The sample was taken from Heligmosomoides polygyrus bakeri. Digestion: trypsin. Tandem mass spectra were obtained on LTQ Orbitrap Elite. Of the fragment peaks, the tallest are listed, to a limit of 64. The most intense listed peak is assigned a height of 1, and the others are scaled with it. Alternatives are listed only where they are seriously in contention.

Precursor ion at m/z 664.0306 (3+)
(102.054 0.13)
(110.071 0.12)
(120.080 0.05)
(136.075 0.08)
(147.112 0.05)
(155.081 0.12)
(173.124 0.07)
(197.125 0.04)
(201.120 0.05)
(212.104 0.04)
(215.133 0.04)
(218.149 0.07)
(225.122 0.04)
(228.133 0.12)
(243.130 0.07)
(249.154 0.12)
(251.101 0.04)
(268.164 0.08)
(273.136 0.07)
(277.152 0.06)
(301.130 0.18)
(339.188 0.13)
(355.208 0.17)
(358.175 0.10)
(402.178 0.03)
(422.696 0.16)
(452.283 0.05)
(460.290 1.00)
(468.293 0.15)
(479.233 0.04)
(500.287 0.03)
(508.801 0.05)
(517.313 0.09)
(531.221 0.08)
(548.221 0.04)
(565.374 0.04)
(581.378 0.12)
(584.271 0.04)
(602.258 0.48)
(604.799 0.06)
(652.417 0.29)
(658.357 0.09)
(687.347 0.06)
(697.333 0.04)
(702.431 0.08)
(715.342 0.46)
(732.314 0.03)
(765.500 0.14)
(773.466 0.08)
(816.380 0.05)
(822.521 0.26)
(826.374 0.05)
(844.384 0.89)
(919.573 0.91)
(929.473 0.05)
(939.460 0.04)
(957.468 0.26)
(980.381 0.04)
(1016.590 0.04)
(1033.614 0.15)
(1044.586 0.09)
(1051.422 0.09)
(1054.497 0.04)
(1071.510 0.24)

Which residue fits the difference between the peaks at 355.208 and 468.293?
The gap amounts to 113.085; the matching residue is leucine or isoleucine (L/I) at residue mass 113.084.

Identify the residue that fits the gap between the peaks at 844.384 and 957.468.
gap=113.084; residue=leucine or isoleucine (L/I); residue mass=113.084

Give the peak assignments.
y(1) 147.112
y(2) 218.149
y(3) 355.208
y(4) 468.293
y(5) 581.378
y(6) 652.417
y(7) 765.500
y(8) 822.521
y(9) 919.573
y(9)++ 460.290
y(10) 1033.614
y(10)++ 517.313
b(2) 301.130
b(3) 402.178
b(4) 531.221
b(5) 602.258
b(6) 715.342
b(6)++ 358.175
b(7) 844.384
b(7)++ 422.696
b(8) 957.468
b(8)++ 479.233
b(9) 1071.510
y(10)-NH3 1016.590
y(10)-NH3++ 508.801
b(6)-H2O 697.333
b(7)-H2O 826.374
b(8)-H2O 939.460
a(2) 273.136
a(6) 687.347
a(8) 929.473
parent-NH3+++ 658.357
PG internal 155.081
NP internal 212.104
LN internal 228.133
PGL internal 268.164
PGLAIL internal 565.374
E immonium 102.054
H immonium 110.071
Y immonium 136.075

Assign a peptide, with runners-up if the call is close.
HYTEAIELNPGLAILHAK
Confidence in the match: 0.99
Alternatives: none close

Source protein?
TPR_REGION domain-containing protein (HPBE_LOCUS4711, A0A183FEC1), residues 136 to 153.

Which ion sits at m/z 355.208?
The signal at m/z 355.208 corresponds to y(3), namely the last 3 residues (HAK), charge 1+.

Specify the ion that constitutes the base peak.
The peak at m/z 460.290 is assigned to y(9)++, which represents the last 9 residues (PGLAILHAK), charge 2+.

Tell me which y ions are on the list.
y1, y2, y3, y4, y5, y6, y7, y8, y9 and y10.